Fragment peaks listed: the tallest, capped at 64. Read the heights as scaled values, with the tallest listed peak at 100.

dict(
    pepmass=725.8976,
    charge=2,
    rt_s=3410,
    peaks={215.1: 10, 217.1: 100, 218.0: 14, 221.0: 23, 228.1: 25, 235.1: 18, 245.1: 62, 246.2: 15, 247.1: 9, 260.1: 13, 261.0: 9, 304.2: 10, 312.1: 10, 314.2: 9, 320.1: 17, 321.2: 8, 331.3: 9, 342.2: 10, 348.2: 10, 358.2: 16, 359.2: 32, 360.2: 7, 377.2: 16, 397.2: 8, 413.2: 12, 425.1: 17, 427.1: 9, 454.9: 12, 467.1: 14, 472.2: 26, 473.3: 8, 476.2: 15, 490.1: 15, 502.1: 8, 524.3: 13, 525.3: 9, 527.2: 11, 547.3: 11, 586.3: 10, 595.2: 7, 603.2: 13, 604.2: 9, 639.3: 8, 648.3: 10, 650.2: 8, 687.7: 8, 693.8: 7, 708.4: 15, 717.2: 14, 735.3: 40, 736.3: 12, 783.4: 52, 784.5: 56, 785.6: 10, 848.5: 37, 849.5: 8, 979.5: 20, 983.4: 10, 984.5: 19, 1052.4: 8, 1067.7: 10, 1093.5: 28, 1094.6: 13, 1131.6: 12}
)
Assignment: MILNMISTAVMVK
Est. probability: 99%
Molecular formula: C63H115N15O17S3; Bonds covered: 9 of 12; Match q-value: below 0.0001; Precursor neutral mass: 1449.781 Da; Residues the ladder does not order: M1-I2, T8-A9, V12-K13
Peak assignments: 246.2 is y2, 377.2 is y3, 476.2 is y4, 648.3 is y6, 735.3 is y7, 848.5 is y8, 979.5 is y9, 1093.5 is y10, 245.1 is b2, 358.2 is b3, 472.2 is b4, 603.2 is b5, 228.1 is y2-H2O, 359.2 is y3-H2O, 586.3 is b5-NH3, 217.1 is a2, 547.3 is y5 or y10²⁺, 473.3 is b4 M+1, 736.3 is y7 M+1, 849.5 is y8 M+1, 1094.6 is y10 M+1

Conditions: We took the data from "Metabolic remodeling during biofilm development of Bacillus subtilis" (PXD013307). Species: Bacillus subtilis subsp. subtilis NCIB 3610 = ATCC 6051 = DSM 10. Sample details: strain: NCIB 3610; material: pellicle biofilm cells; time: 28 h. The protein sample was treated with trypsin for digestion. Fragmentation mode: HCD. The fragment scans are low resolution (about ±0.5 m/z).